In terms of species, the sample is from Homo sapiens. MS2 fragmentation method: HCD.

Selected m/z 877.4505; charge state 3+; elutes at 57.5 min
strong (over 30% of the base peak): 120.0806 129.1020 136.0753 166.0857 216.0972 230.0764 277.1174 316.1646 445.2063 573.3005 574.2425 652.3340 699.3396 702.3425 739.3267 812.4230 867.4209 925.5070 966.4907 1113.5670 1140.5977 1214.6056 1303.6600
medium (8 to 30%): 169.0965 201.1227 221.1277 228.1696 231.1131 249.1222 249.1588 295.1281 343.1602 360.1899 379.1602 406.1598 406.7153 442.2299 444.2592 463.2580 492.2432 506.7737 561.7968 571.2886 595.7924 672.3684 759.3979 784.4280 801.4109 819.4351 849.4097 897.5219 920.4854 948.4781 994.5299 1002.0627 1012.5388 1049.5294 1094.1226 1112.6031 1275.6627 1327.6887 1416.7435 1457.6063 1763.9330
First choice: GRDLEQILSQYITFVKPAFEEF - high, 99%
Modified residues: none | Calculated monoisotopic mass: 2629.3428 Da | Mass error: -5.0 ppm | Explained intensity: 78% | Cleavages seen: 13 of 21 | Organism: Homo sapiens | Residues whose order the peaks leave open: G1-Q6, P17-E20
Peaks accounted for:
- 166.0857: y1
- 295.1281: y2
- 739.3267: y6
- 867.4209: y7
- 966.4907: y8
- 1113.5670: y9
- 1214.6056: y10
- 1327.6887: y11
- 699.3396: b6
- 812.4230: b7
- 406.7153: b7^2
- 925.5070: b8
- 463.2580: b8^2
- 1012.5388: b9
- 506.7737: b9^2
- 1140.5977: b10
- 1303.6600: b11
- 652.3340: b11^2
- 1416.7435: b12
- 759.3979: b13^2
- 1763.9330: b15
- 277.1174: y2-H2O
- 406.1598: y3-H2O
- 849.4097: y7-H2O
- 948.4781: y8-H2O
- 994.5299: b9-H2O
- 561.7968: b10-H2O^2
- 784.4280: a7
- 1112.6031: a10
- 1275.6627: a11
- 169.0965: internal PA
- 201.1227: internal LS
- 216.0972: internal SQ
- 221.1277: internal TF-CO
- 228.1696: internal VK
- 231.1131: internal TF-H2O
- 249.1222: internal TF
- 316.1646: internal PAF
- 379.1602: internal SQY
- 444.2592: internal KPAF
- 445.2063: internal PAFE
- 492.2432: internal LSQY
- 120.0806: F immonium
- 136.0753: Y immonium